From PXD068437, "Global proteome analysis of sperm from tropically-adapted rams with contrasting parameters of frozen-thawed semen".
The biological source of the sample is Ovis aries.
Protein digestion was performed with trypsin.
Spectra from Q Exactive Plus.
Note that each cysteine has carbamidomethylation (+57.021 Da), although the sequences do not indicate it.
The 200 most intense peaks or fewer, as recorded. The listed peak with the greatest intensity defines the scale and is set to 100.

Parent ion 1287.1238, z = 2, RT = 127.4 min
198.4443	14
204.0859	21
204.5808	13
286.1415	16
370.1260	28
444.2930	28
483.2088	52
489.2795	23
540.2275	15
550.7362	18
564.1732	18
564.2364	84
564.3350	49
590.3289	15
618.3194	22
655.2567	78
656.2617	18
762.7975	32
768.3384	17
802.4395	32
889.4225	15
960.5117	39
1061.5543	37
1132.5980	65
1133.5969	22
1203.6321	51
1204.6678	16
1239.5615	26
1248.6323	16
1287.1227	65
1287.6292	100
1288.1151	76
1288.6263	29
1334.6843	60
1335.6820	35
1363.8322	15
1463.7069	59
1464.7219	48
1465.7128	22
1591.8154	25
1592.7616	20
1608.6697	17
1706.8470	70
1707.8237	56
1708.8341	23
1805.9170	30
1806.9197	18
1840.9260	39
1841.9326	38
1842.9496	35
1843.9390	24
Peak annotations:
286.14,LGD internal
370.13,b3
483.21,b4
489.28,y5
540.23,b5
618.32,y6
655.26,b6
656.26,b6 isotope
768.34,b7
802.44,y8
960.51,y10
1061.55,y11
1132.60,y12
1133.60,y12 isotope
1203.63,y13
1239.56,b11
1287.12,p++
1287.63,p++ isotope
1334.68,y14
1335.68,y14 isotope
1463.71,y15
1464.72,y15 isotope
1465.71,y15 2nd isotope
1591.82,y16
1706.85,y17
1805.92,y18
1806.92,y18 isotope
Top hit: [Gln->pyro-Glu]-QEELGDLVDKEMAATSAAIEAATAR
Assignment confidence: 99%
Also possible: none found
Calculated monoisotopic mass: 2572.2327 Da | Share of listed intensity explained: 60% | Cleavages seen: 16 of 24 | Precursor neutral mass: 2572.233 Da | Order not fixed by the main ion series: Q1-E3, S16-A17, A18-I19, A21-R25